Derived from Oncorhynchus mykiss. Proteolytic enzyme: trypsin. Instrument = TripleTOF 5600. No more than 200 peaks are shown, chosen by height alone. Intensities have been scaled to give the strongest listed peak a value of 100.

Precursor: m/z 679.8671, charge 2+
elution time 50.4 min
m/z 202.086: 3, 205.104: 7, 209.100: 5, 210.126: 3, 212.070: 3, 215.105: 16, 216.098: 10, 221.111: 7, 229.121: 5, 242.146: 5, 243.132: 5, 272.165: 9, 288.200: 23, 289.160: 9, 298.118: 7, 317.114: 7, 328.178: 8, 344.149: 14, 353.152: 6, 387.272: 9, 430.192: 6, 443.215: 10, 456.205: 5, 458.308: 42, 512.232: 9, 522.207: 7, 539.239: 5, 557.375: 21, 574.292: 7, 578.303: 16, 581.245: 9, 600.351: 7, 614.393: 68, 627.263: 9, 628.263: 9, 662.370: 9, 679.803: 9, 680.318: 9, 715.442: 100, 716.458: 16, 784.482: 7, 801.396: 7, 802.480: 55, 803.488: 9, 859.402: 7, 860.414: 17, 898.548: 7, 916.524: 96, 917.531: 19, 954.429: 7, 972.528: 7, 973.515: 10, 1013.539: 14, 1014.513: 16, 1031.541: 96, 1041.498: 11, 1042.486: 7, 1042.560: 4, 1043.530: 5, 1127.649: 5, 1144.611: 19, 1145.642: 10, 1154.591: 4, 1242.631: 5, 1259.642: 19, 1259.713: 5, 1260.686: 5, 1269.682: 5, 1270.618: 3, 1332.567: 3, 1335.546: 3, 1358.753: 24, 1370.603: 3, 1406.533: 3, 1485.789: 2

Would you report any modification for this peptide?
The answer is no.

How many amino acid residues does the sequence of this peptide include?
13 residues long.

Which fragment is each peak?
mz,ion
288.200,y2 +LR
387.272,y3 +V
458.308,y4 +A
557.375,y5 +V
614.393,y6 +G
715.442,y7 +T
802.480,y8 +S
916.524,y9 +N
1031.541,y10 +D
1144.611,y11 +L
1259.642,y12 +D
215.105,b2 +VD
443.215,b4 +LD
784.482,y8-18
1013.539,y10-18
1014.513,y10-17
1242.631,y12-17
539.239,b5-18
627.263,b6-17
430.192,internal LDNS
803.488,y8 iso1
917.531,y9 iso1

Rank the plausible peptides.
VDLDNSTGVAVLR, probability 99%

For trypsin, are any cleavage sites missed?
None.

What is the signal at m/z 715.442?
The peak at m/z 715.442 is assigned to y7, which represents the last 7 residues (TGVAVLR), charge 1+.

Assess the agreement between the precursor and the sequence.
Expected m/z 679.8673; deviation -0.4 ppm.

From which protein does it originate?
Enoyl-CoA delta isomerase 1, mitochondrial (eci1, A0A8K9Y5P0), residues 50 to 62.